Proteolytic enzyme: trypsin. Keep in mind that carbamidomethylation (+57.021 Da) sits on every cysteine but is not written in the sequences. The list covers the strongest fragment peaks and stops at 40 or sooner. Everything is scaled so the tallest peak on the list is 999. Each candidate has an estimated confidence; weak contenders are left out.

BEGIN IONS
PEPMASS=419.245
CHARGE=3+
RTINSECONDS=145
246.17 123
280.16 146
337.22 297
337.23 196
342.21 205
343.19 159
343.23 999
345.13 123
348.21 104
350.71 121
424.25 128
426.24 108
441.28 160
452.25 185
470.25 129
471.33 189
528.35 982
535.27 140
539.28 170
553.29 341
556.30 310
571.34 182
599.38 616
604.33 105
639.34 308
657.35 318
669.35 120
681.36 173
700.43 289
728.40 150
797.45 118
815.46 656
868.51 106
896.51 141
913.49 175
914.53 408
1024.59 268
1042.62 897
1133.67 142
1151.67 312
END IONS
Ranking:
* NVKVDTAGKPVK: 0.99
Calculated monoisotopic mass: 1254.7296 Da
Matched intensity: 73%
Backbone bonds with an ion: 9 of 11
Order not fixed by the main ion series: P10-K12
Identified fragments: 342.21 -> b_3, 343.23 -> y_3, 348.21 -> y_10+++, 350.71 -> y_7++, 424.25 -> b_4-NH3, 441.28 -> b_4, 471.33 -> y_4, 528.35 -> y_5, 539.28 -> b_5-NH3, 556.30 -> b_5, 571.34 -> y_11++, 599.38 -> y_6, 639.34 -> b_6-H2O, 657.35 -> b_6, 700.43 -> y_7, 728.40 -> b_7, 797.45 -> y_8-H2O, 815.46 -> y_8, 896.51 -> y_9-H2O, 913.49 -> b_9, 914.53 -> y_9, 1024.59 -> y_10-H2O, 1042.62 -> y_10